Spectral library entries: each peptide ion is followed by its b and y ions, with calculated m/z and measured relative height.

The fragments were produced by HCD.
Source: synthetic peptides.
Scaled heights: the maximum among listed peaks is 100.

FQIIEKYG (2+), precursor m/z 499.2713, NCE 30
239.1026	10	y(2)
276.1343	100	b(2)
305.1658	3	y(5)++
367.1976	27	y(3)
389.2183	14	b(3)
425.7371	2	y(7)++
496.2402	23	y(4)
502.3024	2	b(4)
609.3243	29	y(5)
631.3450	2	b(5)
722.4083	47	y(6)
759.4399	1	b(6)
850.4669	3	y(7)

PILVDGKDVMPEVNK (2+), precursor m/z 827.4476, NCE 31
147.1128	29	y(1)
211.1441	100	b(2)
261.1557	63	y(2)
324.2282	80	b(3)
360.2242	22	y(3)
423.2966	20	b(4)
489.2667	7	y(4)
538.3235	27	b(5)
586.3195	90	y(5)
616.3030	10	y(11)++
647.8392	10	b(12)++
665.8372	7	y(12)++
717.3600	22	y(6)
722.3792	49	y(13)++
723.4399	7	b(7)
778.9213	20	y(14)++
816.4284	17	y(7)
838.4669	15	b(8)
931.4553	20	y(8)
937.5353	17	b(9)
1068.5758	29	b(10)
1116.5718	29	y(10)
1231.5988	49	y(11)
1294.6711	10	b(12)
1330.6671	32	y(12)
1393.7396	10	b(13)
1443.7512	17	y(13)

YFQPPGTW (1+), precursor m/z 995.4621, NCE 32
205.0972	2	y(1)
306.1448	3	y(2)
311.1390	2	b(2)
439.1976	2	b(3)
460.2191	15	y(4)
557.2719	100	y(5)
791.3723	1	b(7)

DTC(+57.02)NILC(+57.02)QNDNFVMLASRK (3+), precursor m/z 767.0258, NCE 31
147.1128	6	y(1)
217.0819	27	b(2)
303.2139	4	y(2)
377.1125	17	b(3)
390.2459	35	y(3)
461.2831	62	y(4)
491.1555	37	b(4)
574.3671	48	y(5)
604.2396	48	b(5)
647.8323	6	y(11)++
705.4076	81	y(6)
711.8616	14	y(12)++
717.3236	5	b(6)
791.8769	70	y(13)++
804.4760	44	y(7)
848.4189	100	y(14)++
904.9609	21	y(15)++
951.5444	18	y(8)
961.9824	17	y(16)++
1065.5874	27	y(9)
1180.6143	14	y(10)
1294.6572	23	y(11)

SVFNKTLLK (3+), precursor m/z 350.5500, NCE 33
147.1128	100	y(1)
187.1077	32	b(2)
187.1441	23	y(3)++
260.1969	59	y(2)
358.7369	18	y(6)++
373.2809	27	y(3)
432.2711	14	y(7)++
474.3286	59	y(4)
602.4236	45	y(5)
716.4665	55	y(6)

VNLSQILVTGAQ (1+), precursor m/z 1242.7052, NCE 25
147.0764	1	y(1)
214.1186	2	b(2)
275.1350	2	y(3)
327.2027	5	b(3)
376.1827	12	y(4)
414.2347	2	b(4)
475.2511	8	y(5)
542.2933	17	b(5)
588.3351	27	y(6)
655.3774	63	b(6)
701.4192	12	y(7)
768.4614	100	b(7)
829.4778	5	y(8)
867.5298	100	b(8)
916.5098	3	y(9)
968.5775	37	b(9)
1025.5990	16	b(10)
1096.6361	39	b(11)

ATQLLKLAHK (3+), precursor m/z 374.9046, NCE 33
147.1128	70	y(1)
173.0921	34	b(2)
234.6501	1	y(4)++
284.1717	93	y(2)
298.6976	9	y(5)++
301.1506	9	b(3)
355.2088	59	y(3)
411.7816	16	y(7)++
414.2347	7	b(4)
468.2929	100	y(4)
475.8109	8	y(8)++
526.3348	22	y(9)++
596.3879	80	y(5)
709.4719	72	y(6)
768.4978	5	b(7)
822.5560	51	y(7)

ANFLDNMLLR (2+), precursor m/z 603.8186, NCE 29
175.1190	12	y(1)
186.0873	57	b(2)
288.2030	10	y(2)
333.1557	29	b(3)
401.2871	10	y(3)
446.2398	2	b(4)
511.2786	5	y(8)++
532.3276	7	y(4)
561.2667	1	b(5)
646.3705	28	y(5)
761.3975	100	y(6)
874.4815	68	y(7)
1021.5499	44	y(8)
1135.5929	1	y(9)

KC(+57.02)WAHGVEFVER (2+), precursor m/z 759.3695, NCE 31
175.1190	25	y(1)
289.1329	20	b(2)
304.1616	7	y(2)
403.2299	7	y(3)
420.2027	1	b(7)++
475.2122	9	b(3)
484.7240	2	b(8)++
486.7485	29	y(8)++
522.2671	6	y(9)++
546.2493	15	b(4)
550.2984	19	y(4)
558.2582	3	b(9)++
607.7924	3	b(10)++
615.3067	19	y(10)++
672.3137	2	b(11)++
679.3409	19	y(5)
683.3082	31	b(5)
695.3221	74	y(11)++
740.3297	5	b(6)
778.4094	13	y(6)
835.4308	100	y(7)
839.3981	7	b(7)
968.4407	5	b(8)
972.4897	93	y(8)
1043.5269	50	y(9)
1115.5092	3	b(9)
1214.5775	4	b(10)
1229.6062	47	y(10)
1343.6201	6	b(11)
1389.6368	12	y(11)

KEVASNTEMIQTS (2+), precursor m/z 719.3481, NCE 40
104.0524	38	imm(M)
106.0499	48	y(1)
207.0975	67	y(2)
258.1448	25	b(2)
335.1561	6	y(3)
357.2133	25	b(3)
428.2504	25	b(4)
515.2824	12	b(5)
629.3253	19	b(6)
730.3730	23	b(7)
859.4156	100	b(8)
990.4561	75	b(9)
1103.5402	12	b(10)

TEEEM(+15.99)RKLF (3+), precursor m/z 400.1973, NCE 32
166.0863	100	y(1)
231.0975	97	b(2)
279.1703	35	y(2)
355.7045	17	y(5)++
407.2653	7	y(3)
420.2258	18	y(6)++
484.7471	38	y(7)++
549.2684	29	y(8)++
563.3664	19	y(4)
710.4018	18	y(5)
839.4444	13	y(6)
920.4142	3	b(7)

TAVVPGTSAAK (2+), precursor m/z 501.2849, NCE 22
173.0921	23	b(2)
272.1605	53	b(3)
316.1741	13	y(7)++
365.7083	3	y(8)++
371.2289	27	b(4)
415.2425	3	y(9)++
534.2882	2	y(6)
631.3409	100	y(7)
730.4094	25	y(8)
829.4778	22	y(9)